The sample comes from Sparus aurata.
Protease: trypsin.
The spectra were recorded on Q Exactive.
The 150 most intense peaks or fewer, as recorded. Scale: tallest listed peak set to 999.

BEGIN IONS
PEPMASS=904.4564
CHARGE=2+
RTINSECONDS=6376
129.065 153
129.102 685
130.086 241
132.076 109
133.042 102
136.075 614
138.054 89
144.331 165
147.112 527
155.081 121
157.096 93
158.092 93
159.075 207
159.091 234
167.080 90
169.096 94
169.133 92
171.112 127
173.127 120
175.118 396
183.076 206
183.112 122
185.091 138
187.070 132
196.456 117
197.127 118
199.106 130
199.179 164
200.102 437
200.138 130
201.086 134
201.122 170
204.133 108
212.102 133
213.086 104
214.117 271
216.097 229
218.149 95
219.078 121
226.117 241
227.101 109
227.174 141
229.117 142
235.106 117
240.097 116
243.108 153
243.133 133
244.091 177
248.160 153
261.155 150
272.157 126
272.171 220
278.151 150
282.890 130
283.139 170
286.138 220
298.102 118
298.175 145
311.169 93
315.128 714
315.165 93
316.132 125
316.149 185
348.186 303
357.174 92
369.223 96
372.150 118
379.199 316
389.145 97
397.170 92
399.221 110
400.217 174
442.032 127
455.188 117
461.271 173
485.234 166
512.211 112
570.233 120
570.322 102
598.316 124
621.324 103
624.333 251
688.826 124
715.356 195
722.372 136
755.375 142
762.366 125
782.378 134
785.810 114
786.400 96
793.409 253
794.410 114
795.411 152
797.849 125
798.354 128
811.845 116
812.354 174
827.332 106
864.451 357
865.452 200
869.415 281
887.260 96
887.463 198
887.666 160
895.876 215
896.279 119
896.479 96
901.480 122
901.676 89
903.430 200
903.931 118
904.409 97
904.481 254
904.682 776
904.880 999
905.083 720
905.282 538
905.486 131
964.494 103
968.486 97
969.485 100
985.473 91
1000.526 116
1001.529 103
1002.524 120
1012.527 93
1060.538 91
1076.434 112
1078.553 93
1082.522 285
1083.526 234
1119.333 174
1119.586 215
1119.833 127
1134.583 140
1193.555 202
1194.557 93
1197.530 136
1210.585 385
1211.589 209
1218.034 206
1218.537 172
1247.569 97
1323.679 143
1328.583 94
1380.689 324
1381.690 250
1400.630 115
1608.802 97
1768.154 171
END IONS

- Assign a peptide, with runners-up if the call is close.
  AQDLGIQNVNMYLSNK
Conf.: 0.99

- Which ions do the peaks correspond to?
  y(1)-H2O 129.102, y(1)-NH3 130.086, imm. Y 136.075, y(1) 147.112, b(2)-NH3 183.076, b(2) 200.102, y(2) 261.155, int(DLG) 286.138, b(3)-NH3 298.102, b(3) 315.128, int(LSN) 315.165, b(3) 13C 316.132, y(3) 348.186, int(QDL) 357.174, int(DLGI) 399.221, y(4) 461.271, b(5) 485.234, a(6) 570.322, b(6) 598.316, y(5) 624.333, y(6) 755.375, y(7) 869.415, y(8) 968.486, y(8) 13C 969.485, y(9) 1082.522, y(9) 13C 1083.526, y(10)-NH3 1193.555, y(10)-NH3 13C 1194.557, y(10) 1210.585, y(10) 13C 1211.589, y(11) 1323.679, y(12) 1380.689, y(12) 13C 1381.690, y(14) 1608.802

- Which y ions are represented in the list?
  y1, y2, y3, y4, y5, y6, y7, y8, y9, y10, y11, y12 and y14.